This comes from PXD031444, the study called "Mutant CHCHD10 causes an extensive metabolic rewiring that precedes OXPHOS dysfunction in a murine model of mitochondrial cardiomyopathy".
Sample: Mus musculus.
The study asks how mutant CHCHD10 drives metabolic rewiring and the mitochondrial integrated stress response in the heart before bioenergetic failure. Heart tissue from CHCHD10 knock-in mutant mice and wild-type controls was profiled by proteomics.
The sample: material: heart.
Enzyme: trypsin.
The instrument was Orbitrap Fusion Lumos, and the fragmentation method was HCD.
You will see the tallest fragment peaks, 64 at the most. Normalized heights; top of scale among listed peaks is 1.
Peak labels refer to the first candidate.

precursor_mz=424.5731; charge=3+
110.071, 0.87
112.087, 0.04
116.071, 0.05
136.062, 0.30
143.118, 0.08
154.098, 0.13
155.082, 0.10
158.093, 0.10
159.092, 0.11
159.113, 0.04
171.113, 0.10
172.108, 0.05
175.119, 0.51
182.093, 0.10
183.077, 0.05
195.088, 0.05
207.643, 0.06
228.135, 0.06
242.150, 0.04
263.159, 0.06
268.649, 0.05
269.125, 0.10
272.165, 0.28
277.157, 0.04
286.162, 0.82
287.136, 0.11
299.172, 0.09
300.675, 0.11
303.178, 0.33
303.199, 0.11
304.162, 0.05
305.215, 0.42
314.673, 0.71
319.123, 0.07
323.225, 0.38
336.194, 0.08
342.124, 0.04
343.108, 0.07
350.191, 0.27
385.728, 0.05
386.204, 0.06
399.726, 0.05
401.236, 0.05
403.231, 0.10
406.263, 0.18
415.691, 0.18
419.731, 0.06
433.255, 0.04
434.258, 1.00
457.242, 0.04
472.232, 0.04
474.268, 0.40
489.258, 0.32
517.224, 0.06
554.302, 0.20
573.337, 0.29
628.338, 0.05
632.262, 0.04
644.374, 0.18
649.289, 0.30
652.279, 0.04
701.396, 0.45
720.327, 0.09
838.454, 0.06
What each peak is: 434.258 = b1; 110.071 = imm(H); 286.162 = b2++; 314.673 = b3++; 175.119 = y1; 701.396 = y7; 305.215 = intact tag; 474.268 = y4; 573.337 = y5; 350.191 = b4++; 644.374 = y6; 406.263 = a1; 287.136 = y2-NH3; 158.093 = y1-NH3; 171.113 = internal AV; 403.231 = y3; 299.172 = internal GAVA; 143.118 = internal AV-CO; 228.135 = internal GAV; 838.454 = y8; 419.731 = y8++; 386.204 = y3-NH3; 628.338 = b3; 399.726 = b5++; 304.162 = y2; 195.088 = internal HG; 277.157 = b2-H2O++; 112.087 = imm(R-NH3); 457.242 = y4-NH3; 242.150 = internal AVA
Peptide matches:
  [TMTpro]-EHGAVAVER 99%
PTMs: a TMTpro tag on the N-terminus; Mass error: +1.6 ppm; Explained intensity: 64%; Bond coverage: 8 of 8; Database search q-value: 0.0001; From protein: NSFL1 cofactor p47 (Nsfl1c, Q9CZ44); Location: 128-136; Organism: Mus musculus; Measured neutral mass: 1270.697 Da; Order not shown by the fragments: none